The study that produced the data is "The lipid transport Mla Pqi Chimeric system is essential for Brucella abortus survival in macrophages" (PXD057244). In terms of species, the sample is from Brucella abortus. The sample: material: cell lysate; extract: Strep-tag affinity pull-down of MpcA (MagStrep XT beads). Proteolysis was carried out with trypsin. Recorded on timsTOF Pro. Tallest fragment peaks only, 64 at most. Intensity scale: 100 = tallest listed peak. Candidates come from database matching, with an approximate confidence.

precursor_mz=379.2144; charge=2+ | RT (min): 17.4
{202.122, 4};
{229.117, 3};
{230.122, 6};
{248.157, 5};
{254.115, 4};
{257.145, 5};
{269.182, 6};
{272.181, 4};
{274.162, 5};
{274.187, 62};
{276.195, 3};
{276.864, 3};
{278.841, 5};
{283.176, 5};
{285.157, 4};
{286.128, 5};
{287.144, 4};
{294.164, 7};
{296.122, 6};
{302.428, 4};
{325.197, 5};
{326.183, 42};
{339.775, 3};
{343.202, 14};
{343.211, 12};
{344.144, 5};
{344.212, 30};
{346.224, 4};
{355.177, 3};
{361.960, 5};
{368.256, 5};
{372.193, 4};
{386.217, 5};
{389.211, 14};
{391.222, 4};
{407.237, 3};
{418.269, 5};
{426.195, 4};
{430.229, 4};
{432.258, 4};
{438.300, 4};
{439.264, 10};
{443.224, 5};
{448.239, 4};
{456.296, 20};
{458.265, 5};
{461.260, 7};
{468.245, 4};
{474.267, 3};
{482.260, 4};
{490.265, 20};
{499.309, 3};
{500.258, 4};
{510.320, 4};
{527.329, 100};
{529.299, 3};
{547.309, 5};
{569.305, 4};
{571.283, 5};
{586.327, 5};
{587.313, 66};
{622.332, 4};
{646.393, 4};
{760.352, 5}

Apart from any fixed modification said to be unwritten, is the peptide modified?
No modifications to list.

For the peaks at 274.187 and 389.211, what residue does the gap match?
Taking the difference yields 115.024, in agreement with aspartate (D), residue mass 115.027.

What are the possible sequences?
  GLPTDVR, 0.90

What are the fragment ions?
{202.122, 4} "?";
{229.117, 3} "?";
{230.122, 6} "?";
{248.157, 5} "?";
{254.115, 4} "?";
{257.145, 5} "?";
{269.182, 6} "?";
{272.181, 4} "?";
{274.162, 5} "?";
{274.187, 62} "y2";
{276.195, 3} "?";
{276.864, 3} "?";
{278.841, 5} "?";
{283.176, 5} "?";
{285.157, 4} "y5-H2O 2+";
{286.128, 5} "?";
{287.144, 4} "?";
{294.164, 7} "y5 2+";
{296.122, 6} "?";
{302.428, 4} "?";
{325.197, 5} "?";
{326.183, 42} "?";
{339.775, 3} "?";
{343.202, 14} "?";
{343.211, 12} "?";
{344.144, 5} "?";
{344.212, 30} "?";
{346.224, 4} "?";
{355.177, 3} "?";
{361.960, 5} "?";
{368.256, 5} "?";
{372.193, 4} "y3-NH3";
{386.217, 5} "?";
{389.211, 14} "y3";
{391.222, 4} "?";
{407.237, 3} "?";
{418.269, 5} "?";
{426.195, 4} "?";
{430.229, 4} "?";
{432.258, 4} "?";
{438.300, 4} "?";
{439.264, 10} "?";
{443.224, 5} "?";
{448.239, 4} "?";
{456.296, 20} "?";
{458.265, 5} "?";
{461.260, 7} "?";
{468.245, 4} "?";
{474.267, 3} "?";
{482.260, 4} "?";
{490.265, 20} "y4";
{499.309, 3} "?";
{500.258, 4} "?";
{510.320, 4} "?";
{527.329, 100} "?";
{529.299, 3} "?";
{547.309, 5} "?";
{569.305, 4} "y5-H2O";
{571.283, 5} "?";
{586.327, 5} "?";
{587.313, 66} "y5";
{622.332, 4} "?";
{646.393, 4} "?";
{760.352, 5} "?"

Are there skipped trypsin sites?
Missed cleavages: none.

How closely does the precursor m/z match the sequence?
+1.6 ppm, based on a calculated m/z of 379.2138.

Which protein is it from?
Catalase (katA, P0A327), residues 183 to 189.

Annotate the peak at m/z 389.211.
The m/z 389.211 peak is y3, meaning the last 3 residues (DVR), charge 1+.